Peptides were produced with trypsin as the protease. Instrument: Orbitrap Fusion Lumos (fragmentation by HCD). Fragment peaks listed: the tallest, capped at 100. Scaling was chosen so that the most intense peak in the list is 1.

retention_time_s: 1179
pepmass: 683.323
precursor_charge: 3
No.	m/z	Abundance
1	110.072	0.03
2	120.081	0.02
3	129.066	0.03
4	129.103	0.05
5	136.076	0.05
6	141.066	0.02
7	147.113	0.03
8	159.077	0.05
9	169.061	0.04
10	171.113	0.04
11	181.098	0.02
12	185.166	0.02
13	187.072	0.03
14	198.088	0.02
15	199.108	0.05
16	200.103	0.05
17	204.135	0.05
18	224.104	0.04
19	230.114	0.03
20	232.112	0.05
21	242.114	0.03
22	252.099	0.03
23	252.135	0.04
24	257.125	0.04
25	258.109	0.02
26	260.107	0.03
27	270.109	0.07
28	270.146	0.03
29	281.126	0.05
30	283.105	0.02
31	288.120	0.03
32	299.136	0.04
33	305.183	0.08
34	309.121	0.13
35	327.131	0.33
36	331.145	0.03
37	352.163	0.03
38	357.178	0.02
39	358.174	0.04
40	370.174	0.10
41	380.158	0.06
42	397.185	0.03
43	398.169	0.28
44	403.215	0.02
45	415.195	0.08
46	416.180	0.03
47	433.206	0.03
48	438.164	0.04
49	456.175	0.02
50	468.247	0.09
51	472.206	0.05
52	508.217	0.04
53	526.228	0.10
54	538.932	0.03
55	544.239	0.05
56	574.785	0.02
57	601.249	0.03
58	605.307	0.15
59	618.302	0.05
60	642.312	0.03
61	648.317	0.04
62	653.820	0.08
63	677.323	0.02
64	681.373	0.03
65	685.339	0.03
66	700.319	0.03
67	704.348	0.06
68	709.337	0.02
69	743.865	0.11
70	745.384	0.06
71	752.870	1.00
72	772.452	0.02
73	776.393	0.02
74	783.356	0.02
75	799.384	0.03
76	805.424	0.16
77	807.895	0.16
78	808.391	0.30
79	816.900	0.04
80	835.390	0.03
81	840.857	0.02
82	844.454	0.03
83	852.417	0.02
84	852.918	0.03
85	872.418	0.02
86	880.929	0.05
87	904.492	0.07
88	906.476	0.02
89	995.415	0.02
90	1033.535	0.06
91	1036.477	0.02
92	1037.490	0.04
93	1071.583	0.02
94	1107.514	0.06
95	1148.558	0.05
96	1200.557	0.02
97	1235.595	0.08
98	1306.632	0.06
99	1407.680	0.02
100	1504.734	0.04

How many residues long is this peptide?
Length: 20 residues.

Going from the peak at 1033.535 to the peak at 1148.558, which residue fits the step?
The interval measures 115.023 and matches aspartate (D), residue mass 115.027.

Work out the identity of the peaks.
147.113 y(1) | 204.135 y(2) | 305.183 y(3) | 468.247 y(4) | 605.307 y(5) | 805.424 y(7) | 403.215 y(7)²⁺ | 904.492 y(8) | 1033.535 y(9) | 1148.558 y(10) | 574.785 y(10)²⁺ | 1235.595 y(11) | 618.302 y(11)²⁺ | 1306.632 y(12) | 653.820 y(12)²⁺ | 1407.680 y(13) | 704.348 y(13)²⁺ | 1504.734 y(14) | 752.870 y(14)²⁺ | 816.900 y(15)²⁺ | 852.417 y(16)²⁺ | 880.929 y(17)²⁺ | 187.072 b(2) | 288.120 b(3) | 416.180 b(5) | 544.239 b(6) | 129.103 y(1)-H2O | 743.865 y(14)-H2O²⁺ | 807.895 y(15)-H2O²⁺ | 808.391 y(15)-NH3²⁺ | 872.418 y(17)-NH3²⁺ | 169.061 b(2)-H2O | 270.109 b(3)-H2O | 327.131 b(4)-H2O | 398.169 b(5)-H2O | 526.228 b(6)-H2O | 159.077 a(2) | 677.323 p-H2O³⁺ | 129.066 GA internal | 171.113 PT-CO internal | 181.098 PT-H2O internal | 199.108 PT internal | 200.103 AQ internal | 230.114 TGA internal | 252.135 PTA-H2O internal | 257.125 GAQ internal | 270.146 PTA internal | 357.178 PTAS internal | 358.174 TGAQ internal | 472.206 PTASD internal | 601.249 PTASDE internal | 110.072 imm H | 136.076 imm Y | 852.918 y(16)²⁺ isotope

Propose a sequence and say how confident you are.
EGTGAQPTASDEVTVHYTGK [confident, 99%]
Further peaks fit a co-eluting peptide: C(cam)VAMESTDGLQR, 2+, precursor 683.81. Ions: 260.107 b(2) | 331.145 b(3) | 776.393 y(7) | 1036.477 y(9) | 1107.514 y(10)